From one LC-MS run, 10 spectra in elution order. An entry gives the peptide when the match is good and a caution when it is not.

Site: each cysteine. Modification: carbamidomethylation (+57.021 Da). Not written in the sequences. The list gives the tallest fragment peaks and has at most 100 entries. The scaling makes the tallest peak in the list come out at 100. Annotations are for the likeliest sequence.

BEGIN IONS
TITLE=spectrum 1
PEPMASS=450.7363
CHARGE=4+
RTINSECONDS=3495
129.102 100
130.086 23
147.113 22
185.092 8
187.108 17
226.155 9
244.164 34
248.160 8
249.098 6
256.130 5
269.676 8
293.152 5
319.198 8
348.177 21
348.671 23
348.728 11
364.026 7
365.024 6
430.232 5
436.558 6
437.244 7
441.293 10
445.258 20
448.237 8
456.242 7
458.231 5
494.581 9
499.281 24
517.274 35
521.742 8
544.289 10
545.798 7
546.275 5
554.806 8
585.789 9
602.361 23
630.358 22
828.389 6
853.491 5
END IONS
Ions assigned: {"y1-H2O": 129.102, "b5": 517.274, "a6": 602.361, "y1-NH3": 130.086, "y6-NH3 2+": 348.671, "b6": 630.358, "y1": 147.113, "y6-H2O 2+": 348.177, "b10 2+": 544.289, "y10 2+": 585.789, "b13 3+": 494.581, "y4": 448.237, "y2": 248.160, "y3": 319.198, "y9 2+": 521.742, "b8 2+": 437.244, "y7": 828.389, "y5 2+": 293.152, "y4-H2O": 430.232}
Proposed peptide: TRATSIKDVDQHEATK, probability 99%
Mods: none; Molecular formula: C74H126N24O28; Theoretical neutral mass: 1798.9173 Da; Share of listed intensity explained: 63%; Cleavages seen: 11 of 15; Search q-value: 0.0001; Residues whose order the peaks leave open: T1-S5

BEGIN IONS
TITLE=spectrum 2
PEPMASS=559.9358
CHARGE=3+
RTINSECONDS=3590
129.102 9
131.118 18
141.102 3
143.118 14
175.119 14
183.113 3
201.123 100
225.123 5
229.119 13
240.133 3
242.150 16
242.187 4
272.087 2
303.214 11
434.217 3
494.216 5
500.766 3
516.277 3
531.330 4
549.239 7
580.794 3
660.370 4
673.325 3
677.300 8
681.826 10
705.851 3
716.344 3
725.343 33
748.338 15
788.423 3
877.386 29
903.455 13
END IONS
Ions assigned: {"a2": 201.123, "y12 2+": 725.343, "y1": 175.119, "b2": 229.119, "y7": 903.455, "y2": 303.214, "y11 2+": 681.826, "y4": 531.330, "y5": 660.370, "y6": 788.423, "y8 2+": 516.277, "y9 2+": 580.794, "y12-H2O 2+": 716.344}
Proposed peptide: DLSSDEKDQEVEKR, probability 99%
Mods: none; Molecular formula: C67H112N20O30; Theoretical neutral mass: 1676.7853 Da; Share of listed intensity explained: 58%; Cleavages seen: 10 of 13; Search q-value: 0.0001; Residues whose order the peaks leave open: D1-L2, S4-D5, V11-E12

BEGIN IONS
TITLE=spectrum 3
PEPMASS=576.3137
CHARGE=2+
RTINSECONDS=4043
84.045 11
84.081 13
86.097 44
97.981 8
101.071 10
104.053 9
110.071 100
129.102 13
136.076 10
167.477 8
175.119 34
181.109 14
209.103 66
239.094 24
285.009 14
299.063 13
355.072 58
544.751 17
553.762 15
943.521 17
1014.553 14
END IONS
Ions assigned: {"Imm-H": 110.071, "b2": 209.103, "Imm-L/I": 86.097, "y1": 175.119, "y8": 943.521, "a2": 181.109, "y9": 1014.553, "Imm-Q-NH3": 84.045, "Imm-Q": 101.071}
Proposed peptide: HADQIVVVDR, probability 90%
Mods: none; Molecular formula: C49H82N16O16; Theoretical neutral mass: 1150.6095 Da; Share of listed intensity explained: 61%; Cleavages seen: 3 of 9; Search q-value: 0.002; Residues whose order the peaks leave open: D3-D9

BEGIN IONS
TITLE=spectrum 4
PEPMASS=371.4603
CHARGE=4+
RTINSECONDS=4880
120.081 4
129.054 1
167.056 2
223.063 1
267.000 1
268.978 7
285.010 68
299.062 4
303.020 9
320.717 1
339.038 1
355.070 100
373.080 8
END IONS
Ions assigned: {"Imm-F": 120.081, "y5 2+": 320.717}
Proposed peptide: FASAHLTDVPLRR, probability 60%

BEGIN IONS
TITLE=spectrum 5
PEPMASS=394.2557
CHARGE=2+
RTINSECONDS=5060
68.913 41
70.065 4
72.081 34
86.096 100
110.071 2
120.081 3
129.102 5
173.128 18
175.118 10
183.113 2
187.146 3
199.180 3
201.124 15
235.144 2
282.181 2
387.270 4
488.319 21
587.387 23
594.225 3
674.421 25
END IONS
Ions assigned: {"Imm-L/I": 86.096, "Imm-V": 72.081, "y6": 674.421, "y5": 587.387, "y4": 488.319, "a2": 173.128, "b2": 201.124, "y1": 175.118, "y3": 387.270, "b3-H2O": 282.181, "b2-H2O": 183.113}
Proposed peptide: LSVTLVR, probability 99%
Mods: none; Molecular formula: C35H66N10O10; Theoretical neutral mass: 786.4963 Da; Share of listed intensity explained: 79%; Cleavages seen: 5 of 6; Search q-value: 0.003; Residues whose order the peaks leave open: L5-V6

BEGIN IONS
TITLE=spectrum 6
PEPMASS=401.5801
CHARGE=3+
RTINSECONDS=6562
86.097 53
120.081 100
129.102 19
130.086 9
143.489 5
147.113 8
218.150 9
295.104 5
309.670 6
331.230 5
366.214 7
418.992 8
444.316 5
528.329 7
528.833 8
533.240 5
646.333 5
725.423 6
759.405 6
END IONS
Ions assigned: {"Imm-F": 120.081, "Imm-L/I": 86.097, "y1-H2O": 129.102, "y1-NH3": 130.086, "y2": 218.150, "y1": 147.113, "y10 2+ 13C": 528.833, "y10 2+": 528.329, "b7": 759.405, "b5": 533.240, "y3": 331.230, "b6": 646.333, "y4": 444.316}
Proposed peptide: FGGRDILILAK, probability 99%
Mods: none; Molecular formula: C56H95N15O14; Theoretical neutral mass: 1201.7183 Da; Share of listed intensity explained: 86%; Cleavages seen: 7 of 10; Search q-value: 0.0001; Residues whose order the peaks leave open: G2-D5

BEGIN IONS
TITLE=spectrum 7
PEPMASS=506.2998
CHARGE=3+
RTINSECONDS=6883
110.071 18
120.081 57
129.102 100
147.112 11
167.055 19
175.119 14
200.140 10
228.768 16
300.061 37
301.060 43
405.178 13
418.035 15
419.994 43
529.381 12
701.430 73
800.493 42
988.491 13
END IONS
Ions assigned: {"y6": 701.430, "Imm-F": 120.081, "y7": 800.493, "y1": 175.119, "int(FEQ)": 405.178, "y4": 529.381, "b2": 200.140}
Proposed peptide: AKFEQIVGDLIKR, probability 90%
Mods: none; Molecular formula: C69H117N19O19; Theoretical neutral mass: 1515.8773 Da; Share of listed intensity explained: 41%; Cleavages seen: 5 of 12; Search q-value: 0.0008; Residues whose order the peaks leave open: A1-K2, F3-I6, G8-D9, L10-K12

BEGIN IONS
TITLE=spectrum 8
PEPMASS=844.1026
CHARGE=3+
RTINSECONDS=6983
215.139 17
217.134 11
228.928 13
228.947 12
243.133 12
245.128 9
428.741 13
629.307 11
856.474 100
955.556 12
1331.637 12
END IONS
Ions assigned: {"y8": 856.474, "a2": 215.139, "y8 2+": 428.741, "b2": 243.133, "b12": 1331.637, "int(PF-CO)": 217.134, "int(PF)": 245.128}
Proposed peptide: ELETASLKDTENPFVPGDIVEVK, probability 60%

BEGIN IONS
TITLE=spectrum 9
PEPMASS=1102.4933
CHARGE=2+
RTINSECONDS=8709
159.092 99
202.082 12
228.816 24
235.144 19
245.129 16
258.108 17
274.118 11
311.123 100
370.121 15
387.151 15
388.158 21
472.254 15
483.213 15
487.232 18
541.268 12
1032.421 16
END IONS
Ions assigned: {"y2": 311.123, "Imm-W": 159.092, "int(NSW)": 388.158, "int(NSWV)": 487.232, "b2": 258.108, "int(PF)": 245.129, "b9-H2O": 1032.421, "int(PFIN)": 472.254, "b4-NH3": 483.213, "b3-NH3": 370.121, "b3": 387.151, "int(NS)": 202.082, "int(SW)": 274.118}
Proposed peptide: QEEINDYASPFINSWVYE, probability 60%

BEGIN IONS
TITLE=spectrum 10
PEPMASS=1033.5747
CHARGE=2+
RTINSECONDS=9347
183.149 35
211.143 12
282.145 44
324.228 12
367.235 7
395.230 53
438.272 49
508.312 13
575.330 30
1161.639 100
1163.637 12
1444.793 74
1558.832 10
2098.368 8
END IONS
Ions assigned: {"y11": 1161.639, "y14": 1444.793, "b4": 395.230, "int(PILN)": 438.272, "b3": 282.145, "int(PI-CO)": 183.149, "y5": 575.330, "b5": 508.312, "int(PI)": 211.143, "int(PIL)": 324.228, "y15": 1558.832, "a4": 367.235}
Proposed peptide: [+42.0106]-AAPILNPSVPGTFALPFGVR, probability 90%
Mods: acetylation on the N-terminus; Molecular formula: C98H152N24O25; Theoretical neutral mass: 2065.1360 Da; Share of listed intensity explained: 96%; Cleavages seen: 6 of 19; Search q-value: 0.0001; Residues whose order the peaks leave open: A1-P3, P7-V9, P10-L15, P16-R20

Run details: Sample origin: Caenorhabditis elegans. The study asks how C. elegans encodes a learned salt concentration, and seeks neuronal targets of the kinase PKC-1. Neuron-specific proteins were biotinylated by pan-neuronal TurboID and enriched with streptavidin. Total and phosphopeptide profiles were then compared between pkc-1 loss-of-function mutants and worms expressing gain-of-function pkc-1 pan-neuronally, in triplicate. Digested with trypsin. The fragmentation method was HCD, and the measurements were made on Q Exactive HF.